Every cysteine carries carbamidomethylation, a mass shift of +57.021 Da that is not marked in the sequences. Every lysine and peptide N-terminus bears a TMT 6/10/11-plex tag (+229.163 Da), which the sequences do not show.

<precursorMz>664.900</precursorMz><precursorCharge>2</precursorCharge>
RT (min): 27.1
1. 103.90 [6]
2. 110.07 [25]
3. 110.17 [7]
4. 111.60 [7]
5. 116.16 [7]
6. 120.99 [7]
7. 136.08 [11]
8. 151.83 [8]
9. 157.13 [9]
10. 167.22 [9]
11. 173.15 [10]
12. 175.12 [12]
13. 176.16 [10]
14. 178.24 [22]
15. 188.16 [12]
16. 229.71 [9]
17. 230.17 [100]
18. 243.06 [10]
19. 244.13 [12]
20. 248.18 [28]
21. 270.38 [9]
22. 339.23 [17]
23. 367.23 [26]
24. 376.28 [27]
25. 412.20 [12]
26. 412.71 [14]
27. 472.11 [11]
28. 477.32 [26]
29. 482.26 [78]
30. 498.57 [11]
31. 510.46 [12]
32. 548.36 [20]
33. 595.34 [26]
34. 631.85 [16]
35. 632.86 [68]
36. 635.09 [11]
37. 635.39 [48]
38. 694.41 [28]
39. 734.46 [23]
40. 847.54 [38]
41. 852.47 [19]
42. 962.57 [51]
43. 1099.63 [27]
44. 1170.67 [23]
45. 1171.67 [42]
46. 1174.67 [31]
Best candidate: HDLVSATK
Reliability: high
Matched intensity: 53%
Species: Felis catus
Assigned peaks: 376.28 is y1 +K; 477.32 is y2 +T; 548.36 is y3 +A; 635.39 is y4 +S; 734.46 is y5 +V; 847.54 is y6 +L; 962.57 is y7 +D; 367.23 is b1 +H; 482.26 is b2 +D; 595.34 is b3 +L; 694.41 is b4 +V; 852.47 is b6 +SA; 339.23 is a1; 110.07 is imm(H); 230.17 is whole tag

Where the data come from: Taxon: Felis catus. The study profiles metabolic reprogramming in the kidneys of domestic cats with spontaneous chronic kidney disease, comparing healthy controls, early-stage (IRIS 1/2) and late-stage (IRIS 3/4) CKD. Renal cortex and medulla proteomes were measured with TMT 6-plex multiplexing, with pooled reference channels in every set, alongside serum metabolomics and tissue RNA-seq. Conditions of this sample: material: kidney cortex. Protease for the digest: trypsin. Data were collected on Orbitrap Fusion Lumos.